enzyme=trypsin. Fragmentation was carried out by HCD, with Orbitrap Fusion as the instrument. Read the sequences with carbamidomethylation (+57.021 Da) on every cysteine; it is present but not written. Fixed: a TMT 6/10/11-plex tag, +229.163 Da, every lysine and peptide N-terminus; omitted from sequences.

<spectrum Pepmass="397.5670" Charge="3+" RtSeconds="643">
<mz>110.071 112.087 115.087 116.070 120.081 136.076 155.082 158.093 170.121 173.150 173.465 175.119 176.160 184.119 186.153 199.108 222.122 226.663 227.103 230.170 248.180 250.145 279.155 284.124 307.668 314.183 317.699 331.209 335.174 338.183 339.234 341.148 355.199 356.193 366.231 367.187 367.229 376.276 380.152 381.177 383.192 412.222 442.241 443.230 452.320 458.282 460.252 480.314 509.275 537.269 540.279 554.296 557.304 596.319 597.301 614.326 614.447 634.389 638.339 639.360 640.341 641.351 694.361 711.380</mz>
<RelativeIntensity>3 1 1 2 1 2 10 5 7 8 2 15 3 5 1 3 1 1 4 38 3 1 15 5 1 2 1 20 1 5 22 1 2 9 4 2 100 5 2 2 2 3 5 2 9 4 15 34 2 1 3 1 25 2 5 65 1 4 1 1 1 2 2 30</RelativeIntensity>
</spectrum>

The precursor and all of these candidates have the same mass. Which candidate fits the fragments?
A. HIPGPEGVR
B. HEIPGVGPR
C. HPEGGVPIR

Answer: A, HIPGPEGVR. Tally of matched b and y ions: 14 for A, 3 for B and 3 for C.

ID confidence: 99%
Peak annotations: 175.119: y_1; 331.209: y_3; 460.252: y_4; 557.304: y_5; 279.155: y_5++; 614.326: y_6; 307.668: y_6++; 711.380: y_7; 356.193: y_7++; 367.229: b_1; 184.119: b_1++; 480.314: b_2; 634.389: b_4; 317.699: b_4++; 158.093: y_1-NH3; 314.183: y_3-NH3; 442.241: y_4-H2O; 443.230: y_4-NH3; 540.279: y_5-NH3; 596.319: y_6-H2O; 597.301: y_6-NH3; 339.234: a_1; 452.320: a_2; 155.082: internal PG; 199.108: internal PE-CO; 227.103: internal PE; 284.124: internal GPE; 341.148: internal GPEG; 381.177: internal PGPE; 383.192: internal PEGV; 537.269: internal PGPEGV; 110.071: H immonium; 112.087: R-NH3 immonium; 230.170: intact tag